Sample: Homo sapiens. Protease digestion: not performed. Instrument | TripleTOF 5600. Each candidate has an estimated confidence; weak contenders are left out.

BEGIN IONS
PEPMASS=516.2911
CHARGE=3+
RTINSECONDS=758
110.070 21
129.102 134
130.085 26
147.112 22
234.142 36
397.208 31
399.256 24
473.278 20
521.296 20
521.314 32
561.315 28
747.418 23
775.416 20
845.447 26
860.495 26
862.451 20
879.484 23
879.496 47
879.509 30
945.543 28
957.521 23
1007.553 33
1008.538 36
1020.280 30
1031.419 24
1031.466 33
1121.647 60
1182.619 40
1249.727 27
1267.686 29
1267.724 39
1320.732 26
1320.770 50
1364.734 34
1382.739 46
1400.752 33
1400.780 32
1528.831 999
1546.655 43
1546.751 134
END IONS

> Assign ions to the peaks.
y1 at 147.112; y2 at 234.142; y8 at 879.509; y9 at 1008.538; y10 at 1121.647; y10^2+ at 561.315; y11 at 1249.727; y12 at 1320.770; y13^3+ at 473.278; b13 at 1400.752; y1-H2O at 129.102; y1-NH3 at 130.085; y13-NH3 at 1400.780; b5-H2O at 521.314; b11-H2O at 1182.619; b13-H2O at 1382.739

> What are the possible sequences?
* EPAKIEAFRASLSK (confidence 99%)